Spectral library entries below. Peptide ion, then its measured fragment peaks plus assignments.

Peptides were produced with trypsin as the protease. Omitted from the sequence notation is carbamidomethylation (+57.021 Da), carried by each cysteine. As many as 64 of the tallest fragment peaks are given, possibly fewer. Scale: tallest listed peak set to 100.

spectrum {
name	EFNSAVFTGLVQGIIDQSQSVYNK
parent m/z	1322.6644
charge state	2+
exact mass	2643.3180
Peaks
1351.686 | 100 [y12+]
1578.811 | 74 [y14+]
1997.033 | 72 [y18+]
1068.499 | 71 [y9+]
1181.581 | 63 [y10+]
1462.718 | 60 [y13-NH3+]
1479.742 | 59 [y13+]
1748.915 | 55 [y16+]
1849.967 | 51 [y17+]
424.219 | 48 [y3+]
953.463 | 42 [y8+]
531.217 | 42 [b5-H2O+]
825.412 | 34 [y7+]
610.321 | 32 [y5+]
442.172 | 30
648.298 | 28 [b6+]
549.230 | 25 [b5+]
1066.520 | 22 [b10+]
1294.658 | 20 [y11+]
513.209 | 20
261.156 | 20 [y2+]
1165.583 | 19 [b11+]
936.435 | 19 [y8-NH3+]
630.289 | 19 [b6-H2O+]
1048.505 | 18 [b10-H2O+]
631.278 | 17 [b6-NH3+]
2096.097 | 15 [y19+]
778.344 | 14 [b7-NH3+]
1147.579 | 13 [b11-H2O+]
373.150 | 13 [b3-H2O+]
523.286 | 13 [y4+]
738.380 | 12 [y6+]
1692.884 | 11
917.411 | 10
277.115 | 10 [b2+]
460.181 | 10 [b4-H2O+]
1333.653 | 9 [b13-NH3+]
231.114 | 9
1050.489 | 9 [y9-H2O+]
486.196 | 9
1750.930 | 9
502.226 | 9
585.264 | 9
514.198 | 9
935.428 | 9 [b9-H2O+]
273.119 | 8 [int(NSA)]
1979.011 | 8 [y18-H2O+]
1038.522 | 8 [a10+]
603.278 | 8
1461.738 | 8 [y13-H2O+]
402.163 | 8
879.396 | 8 [b8-NH3+]
795.370 | 8 [b7+]
1691.905 | 7 [y15+]
878.407 | 7 [b8-H2O+]
262.118 | 7 [int(FN)]
249.123 | 7 [a2+]
391.160 | 7 [b3+]
484.210 | 7
632.269 | 6
620.300 | 6 [a6+]
259.108 | 6 [b2-H2O+]
372.191 | 6
518.301 | 6
}
P(correct): 99%

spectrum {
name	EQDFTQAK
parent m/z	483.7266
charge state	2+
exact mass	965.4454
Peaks
709.347 | 100 [y6+]
447.254 | 98 [y4+]
594.323 | 53 [y5+]
355.120 | 46 [b3-H2O+]
240.093 | 42 [b2-H2O+]
218.148 | 31 [y2+]
710.336 | 20
212.099 | 20
474.196 | 20
129.062 | 18
120.078 | 18 [imm F]
329.179 | 16 [y3-NH3+]
346.206 | 15 [y3+]
235.105 | 13
338.096 | 11
223.066 | 10
457.164 | 10
328.194 | 10 [y3-H2O+]
84.046 | 9
195.072 | 9
966.455 | 9
199.069 | 9
502.198 | 9 [b4-H2O+]
230.110 | 8 [a2+]
603.238 | 8 [b5-H2O+]
585.223 | 8
346.139 | 8 [int(DFT-H2O)]
147.109 | 8 [y1+]
820.385 | 7 [y7-NH3+]
1621.678 | 7
931.439 | 6
258.104 | 6 [b2+]
102.055 | 6 [a1+]
475.180 | 5
615.323 | 5
84.056 | 5
585.244 | 5
241.076 | 5 [b2-NH3+]
967.422 | 5
710.315 | 5
465.720 | 4
967.503 | 4
263.094 | 4
1720.771 | 4
475.222 | 4
614.323 | 4
430.949 | 4
457.194 | 4
364.151 | 4 [int(DFT)]
466.197 | 4
448.214 | 4 [int(FTQA)]
563.241 | 4
601.293 | 4
691.352 | 4
481.729 | 4
430.231 | 4 [y4-NH3+]
586.209 | 4
820.407 | 4
691.315 | 4
1089.443 | 4
767.386 | 4
1073.470 | 3
410.204 | 3 [y7-H2O++]
84.083 | 3
}
P(correct): 99%

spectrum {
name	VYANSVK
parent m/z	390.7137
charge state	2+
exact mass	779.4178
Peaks
518.292 | 100 [y5+]
681.357 | 68 [y6+]
235.141 | 40 [a2+]
780.422 | 35 [precursor+]
136.073 | 16 [imm Y]
263.135 | 16 [b2+]
681.333 | 10
682.374 | 10
681.388 | 7
255.103 | 6
333.210 | 5 [y3+]
244.167 | 5
519.316 | 4
447.244 | 4
273.114 | 4
246.149 | 4
377.199 | 3
436.188 | 3
517.235 | 3 [b5-H2O+]
246.159 | 3
418.174 | 3
147.114 | 3 [y1+]
447.267 | 3
1061.539 | 2
681.365 | 2
403.194 | 2
235.110 | 2
130.087 | 2 [y1-NH3+]
377.187 | 2
354.168 | 2
276.155 | 2
277.095 | 2
535.243 | 2 [b5+]
326.178 | 2
464.237 | 2
149.026 | 2
129.102 | 2 [y1-H2O+]
547.306 | 2
490.245 | 2
309.152 | 2
349.147 | 2 [int(YAN)]
246.183 | 2 [y2+]
258.142 | 2
336.161 | 2
519.248 | 2
354.185 | 1
472.227 | 1
84.084 | 1
372.190 | 1 [int(ANSV)]
446.221 | 1
507.254 | 1 [a5+]
664.350 | 1
763.389 | 1
663.322 | 1
617.310 | 1
261.152 | 1
483.259 | 1
781.302 | 1
104.056 | 1
464.214 | 1
1044.526 | 1
255.116 | 1
430.231 | 1 [y4-NH3+]
207.107 | 1
}
P(correct): 95%

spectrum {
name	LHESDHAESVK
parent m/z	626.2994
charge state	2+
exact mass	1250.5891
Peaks
1251.591 | 100 [precursor+]
251.148 | 47 [b2+]
1138.509 | 39 [y10+]
1001.450 | 35 [y9+]
234.123 | 16
872.399 | 16 [y8+]
1002.471 | 15
380.191 | 14 [b3+]
223.154 | 10 [a2+]
166.058 | 10
540.208 | 10
670.360 | 9 [y6+]
1233.589 | 9
872.433 | 9
1001.416 | 9
110.072 | 8 [imm H]
670.335 | 8
919.382 | 8 [b8+]
983.438 | 7 [y9-H2O+]
1001.492 | 7
582.258 | 7 [b5+]
533.289 | 7 [y5+]
988.409 | 6 [b9-H2O+]
451.156 | 6
983.457 | 6
462.252 | 5 [y4+]
1105.483 | 5 [b10+]
837.351 | 5
267.100 | 5
380.174 | 5
147.109 | 5 [y1+]
988.420 | 4
569.780 | 4
1120.494 | 4 [y10-H2O+]
1087.489 | 4 [b10-H2O+]
1216.546 | 4
239.113 | 4
738.260 | 4
651.239 | 4
785.379 | 4 [y7+]
246.180 | 4 [y2+]
333.210 | 4 [y3+]
756.302 | 4
669.234 | 4
362.181 | 3 [b3-H2O+]
178.131 | 3
983.413 | 3
438.176 | 3
441.175 | 3
873.415 | 3
460.207 | 3
423.161 | 3
340.126 | 3 [int(SDH)]
512.210 | 3
761.373 | 3
234.110 | 3
876.310 | 3
522.197 | 3
790.340 | 3 [b7+]
249.096 | 3
267.115 | 3
469.173 | 3
677.249 | 3
719.306 | 3 [b6+]
}
P(correct): 99%